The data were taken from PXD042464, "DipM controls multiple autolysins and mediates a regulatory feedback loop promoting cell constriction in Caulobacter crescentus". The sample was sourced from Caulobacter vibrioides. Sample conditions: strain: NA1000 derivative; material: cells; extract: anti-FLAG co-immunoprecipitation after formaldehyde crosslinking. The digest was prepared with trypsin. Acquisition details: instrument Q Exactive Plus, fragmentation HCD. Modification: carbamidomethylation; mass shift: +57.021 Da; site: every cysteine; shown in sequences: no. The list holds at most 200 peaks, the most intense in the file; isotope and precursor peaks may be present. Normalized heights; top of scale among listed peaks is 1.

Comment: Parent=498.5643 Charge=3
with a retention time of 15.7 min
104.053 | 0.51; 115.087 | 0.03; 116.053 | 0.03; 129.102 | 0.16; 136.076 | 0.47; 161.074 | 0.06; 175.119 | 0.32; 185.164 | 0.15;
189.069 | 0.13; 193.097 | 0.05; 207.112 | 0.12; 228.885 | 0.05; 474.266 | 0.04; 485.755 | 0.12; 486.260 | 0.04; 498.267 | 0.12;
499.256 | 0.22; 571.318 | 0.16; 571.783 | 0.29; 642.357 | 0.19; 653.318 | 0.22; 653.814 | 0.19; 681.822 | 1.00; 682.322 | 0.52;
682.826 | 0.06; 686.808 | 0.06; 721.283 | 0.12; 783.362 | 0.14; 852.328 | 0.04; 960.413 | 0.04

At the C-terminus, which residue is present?
Arginine, R.

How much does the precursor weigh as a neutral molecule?
1492.671 Da, obtained as 3 × (m/z − 1.00728).

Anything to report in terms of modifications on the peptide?
No, there is none to report.

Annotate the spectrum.
y1 +R	175.119
y4 +AVE	474.266
y5 +P	571.318
y6 +A	642.357
y9^2+ +RGD	485.755
y11^2+ +GD	571.783
y12^2+ +Y	653.318
y13^2+ +G	681.822
b2 +MG	189.069
b8	852.328
a2	161.074
Imm-M	104.053
Imm-Y	136.076
y9^2+ M+1	486.260
y12^2+ M+1	653.814
y13^2+ M+1	682.322
y13^2+ M+2	682.826

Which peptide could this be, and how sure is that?
MGYGDRGDAPAVER
Certainty: 99%

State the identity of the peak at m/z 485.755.
m/z 485.755 is due to y9^2+, that is, the last 9 residues (RGDAPAVER), charge 2+.

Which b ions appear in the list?
b2 and b8.

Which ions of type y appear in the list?
y1, y4, y5, y6, y9, y11, y12 and y13.